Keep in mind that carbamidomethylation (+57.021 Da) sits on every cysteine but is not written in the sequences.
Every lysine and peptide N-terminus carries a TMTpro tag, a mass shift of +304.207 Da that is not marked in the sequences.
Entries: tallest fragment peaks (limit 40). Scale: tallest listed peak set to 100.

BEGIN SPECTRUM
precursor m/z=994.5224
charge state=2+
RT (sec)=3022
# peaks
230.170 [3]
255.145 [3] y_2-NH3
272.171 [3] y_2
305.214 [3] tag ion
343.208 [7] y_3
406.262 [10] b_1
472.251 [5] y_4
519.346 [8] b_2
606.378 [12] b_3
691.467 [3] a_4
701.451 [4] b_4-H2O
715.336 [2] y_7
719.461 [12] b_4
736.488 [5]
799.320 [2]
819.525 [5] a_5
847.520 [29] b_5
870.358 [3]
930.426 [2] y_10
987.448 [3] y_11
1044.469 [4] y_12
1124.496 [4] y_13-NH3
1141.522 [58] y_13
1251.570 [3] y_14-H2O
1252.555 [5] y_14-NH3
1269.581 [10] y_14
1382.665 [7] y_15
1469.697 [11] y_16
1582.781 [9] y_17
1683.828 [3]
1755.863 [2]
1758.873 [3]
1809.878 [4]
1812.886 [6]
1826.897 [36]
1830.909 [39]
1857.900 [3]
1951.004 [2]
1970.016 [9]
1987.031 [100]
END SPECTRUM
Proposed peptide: TLSLQPGGGGTGGEEAPR [99%]
Mods: only the fixed ones
Mass error: +0.4 ppm
Protein: Adhesion G protein-coupled receptor B2 (Adgrb2, D3ZN99)
Organism: Rattus norvegicus
Observed mass: 1987.030 Da
Order not fixed by the main ion series: G9-T11, G12-E14, P17-R18

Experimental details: The sample comes from Rattus norvegicus. The digesting enzyme was trypsin. The measurements were made on Q Exactive HF.